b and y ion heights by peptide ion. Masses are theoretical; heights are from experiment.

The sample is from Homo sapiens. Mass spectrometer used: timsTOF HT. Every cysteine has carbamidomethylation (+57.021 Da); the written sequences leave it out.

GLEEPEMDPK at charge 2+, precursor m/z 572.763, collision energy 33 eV
716.328 100.00 y6+ | 359.193 81.05 y3+ | 300.155 67.38 b3+ | 845.371 60.01 y7+ | 490.233 52.64 y4+ | 429.198 50.54 b4+ |
974.414 48.41 y8+

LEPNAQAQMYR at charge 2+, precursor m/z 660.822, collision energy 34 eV
653.325 100.00 b6+ | 981.457 80.13 y8+ | 469.223 76.95 y3+ | 867.414 66.50 y7+ | 1078.510 49.73 y9+ | 668.318 45.56 y5+ |
597.281 43.46 y4+ | 983.461 43.46 b9+ | 338.182 41.89 y2+ | 796.377 39.26 y6+ | 1207.552 25.66 y10+ | 724.362 21.46 b7+ |
243.134 16.75 b2+

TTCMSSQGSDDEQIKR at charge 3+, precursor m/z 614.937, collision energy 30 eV
675.318 100.00 y12++ | 820.854 92.82 y14++ | 588.286 51.61 y10++ | 871.378 50.34 y15++ | 740.838 45.09 y13++ | 673.399 38.57 y5+ |
524.257 30.71 y9++ | 903.453 24.84 y7+ | 1047.506 24.18 y9+ | 788.426 14.38 y6+

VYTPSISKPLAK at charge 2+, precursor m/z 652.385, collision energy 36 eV
1041.630 100.00 y10+ | 843.530 73.54 y8+ | 756.498 66.16 y7+ | 643.414 64.70 y6+ | 364.187 61.77 b3+ | 1204.694 51.46 y11+ |
263.139 50.73 b2+ | 940.583 49.27 y9+ | 548.271 44.12 b5+ | 661.356 41.19 b6+ | 428.287 38.23 y4+

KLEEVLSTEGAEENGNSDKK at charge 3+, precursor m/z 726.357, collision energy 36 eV
789.866 100.00 y15++ | 400.232 91.80 b7++ | 543.787 77.05 b10++ | 574.763 63.92 y11++ | 648.331 61.77 y6+ | 599.340 60.64 b5+ |
275.208 56.30 y2+ | 1091.496 56.30 y10+ | 546.252 52.44 y10++ | 371.229 51.90 b3+ | 891.417 50.83 y8+ | 712.424 45.90 b6+ |
968.443 40.43 y18++ | 515.277 39.89 b9++ | 900.504 39.89 b8+ | 903.921 37.70 y17++ | 1024.985 37.16 y19++ | 799.456 32.79 b7+ |
733.324 31.69 y14++ | 762.374 28.96 y7+ | 1148.518 27.88 y11+ | 1157.605 26.78 b11+ | 1020.459 26.22 y9+ | 500.271 24.58 b4+ |
1086.568 22.40 b10+

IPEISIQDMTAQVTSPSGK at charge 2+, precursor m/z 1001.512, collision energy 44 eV
388.219 100.00 y4+ | 874.463 90.62 y9+ | 475.251 88.53 y5+ | 453.271 84.38 b4+ | 540.303 63.53 b5+ | 675.367 60.40 y7+

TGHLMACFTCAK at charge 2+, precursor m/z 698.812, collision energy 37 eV
296.135 100.00 b3+ | 479.228 48.14 y4+ | 988.405 39.94 y8+ | 771.328 36.77 b7+ | 857.364 29.10 y7+ | 378.181 26.20 y3+ |
409.219 24.07 b4+ | 626.297 22.75 y5+ | 540.260 13.49 b5+ | 1101.489 10.85 y9+ | 611.297 9.52 b6+ | 786.327 7.41 y6+

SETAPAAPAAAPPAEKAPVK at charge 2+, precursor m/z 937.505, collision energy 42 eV
217.082 100.00 b2+ | 628.294 73.54 b7+ | 343.234 72.07 y3+ | 389.167 71.34 b4+ | 1246.715 69.87 y13+ | 796.384 67.63 b9+ |
1149.663 61.04 y12+ | 938.458 45.58 b11+ | 318.130 41.19 b3+ | 1007.588 39.70 y10+ | 557.257 33.81 b6+ | 936.551 20.59 y9+

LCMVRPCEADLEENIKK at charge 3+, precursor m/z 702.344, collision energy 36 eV
801.401 100.00 y13++ | 916.456 86.62 y15++ | 523.733 84.08 b8++ | 459.211 75.78 b7++ | 494.769 75.15 y8++ | 631.377 73.24 y5+ |
274.122 70.70 b2+ | 660.332 70.70 b5+ | 917.415 62.40 b7+ | 559.251 58.59 b9++ | 1188.611 57.96 y10+ | 502.335 56.05 y4+ |
1059.568 50.34 y9+ | 873.504 47.78 y7+ | 616.765 43.95 b10++ | 996.471 43.31 y16++ | 760.420 42.68 y6+ | 850.935 42.68 y14++ |
1232.522 42.68 b10+ | 405.162 42.04 b3+ | 1046.458 42.04 b8+ | 437.256 38.21 y7++ | 723.351 35.67 y12++ | 859.371 31.84 b14++ |
673.307 29.30 b11++ | 1117.495 24.84 b9+ | 988.531 22.92 y8+ | 802.349 21.02 b13++

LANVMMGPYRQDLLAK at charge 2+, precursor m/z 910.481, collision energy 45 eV
559.345 100.00 y5+ | 331.234 89.36 y3+ | 529.280 62.30 b5+ | 444.318 50.83 y4+ | 1160.642 50.83 y10+ | 398.240 48.36 b4+ |
1133.559 47.53 b10+ | 717.342 44.26 b7+ | 660.321 39.36 b6+ | 1376.645 33.62 b12+ | 1291.683 32.79 y11+

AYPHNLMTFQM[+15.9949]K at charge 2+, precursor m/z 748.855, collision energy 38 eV
1165.549 100.00 y9+ | 469.219 97.41 b4+ | 670.323 75.20 y5+ | 294.148 62.40 y2+ | 827.387 57.28 b7+ | 1028.490 55.57 y8+ |
914.447 47.85 y7+ | 801.363 38.45 y6+ | 696.346 37.60 b6+ | 1262.602 36.74 y10+ | 569.275 35.89 y4+

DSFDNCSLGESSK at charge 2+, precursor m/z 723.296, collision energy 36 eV
507.241 100.00 y5+ | 1125.415 72.07 b10+ | 867.388 67.43 y8+ | 1096.458 58.15 y10+ | 620.325 51.17 y6+ | 981.431 51.17 y9+ |
707.357 48.83 y7+ | 321.177 43.02 y3+